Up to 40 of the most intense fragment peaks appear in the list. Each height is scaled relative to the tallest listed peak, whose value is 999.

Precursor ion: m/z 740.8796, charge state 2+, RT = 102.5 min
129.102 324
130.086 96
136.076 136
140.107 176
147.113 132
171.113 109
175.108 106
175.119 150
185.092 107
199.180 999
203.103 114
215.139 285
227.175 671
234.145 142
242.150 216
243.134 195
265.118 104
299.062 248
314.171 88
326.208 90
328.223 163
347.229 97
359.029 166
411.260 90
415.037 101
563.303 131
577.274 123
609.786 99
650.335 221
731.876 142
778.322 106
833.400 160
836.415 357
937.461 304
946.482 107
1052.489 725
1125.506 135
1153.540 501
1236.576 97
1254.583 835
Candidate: ILTTN[+0.9840]TWSSELSK, 99%
Mods: deamidation on N5 | Elemental formula: C65H105N15O24 | Mass error: -0.7 ppm | Cleavages seen: 10 of 12 | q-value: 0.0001 | Source protein: UDP-glucose 6-dehydrogenase (UGDH, O60701) | Protein positions: 208-220 | Protein's organism: Homo sapiens
Fragment annotation: 147.113: y1; 234.145: y2; 347.229: y3; 563.303: y5; 650.335: y6; 836.415: y7; 937.461: y8; 1052.489: y9; 1153.540: y10; 577.274: y10^2; 1254.583: y11; 227.175: b2; 328.223: b3; 129.102: y1-H2O; 130.086: y1-NH3; 1236.576: y11-H2O; 411.260: b4-H2O; 199.180: a2; 731.876: precursor-H2O^2; 175.108: int. TT-CO; 185.092: int. TT-H2O; 203.103: int. TT; 215.139: int. LT; 243.134: int. EL

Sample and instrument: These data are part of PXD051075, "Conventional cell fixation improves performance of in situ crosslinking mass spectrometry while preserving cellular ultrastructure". Organisms in this study: Escherichia coli and Homo sapiens. The sample: strain: A549; material: cells; treatment: 4% formaldehyde fixation; dose: 1 mM labeling reagent; time: 30 min labeling; medium: Ham's F-12K with 10% FBS. The sample was digested using trypsin. Fragment spectra were generated by HCD and measured on Orbitrap Eclipse.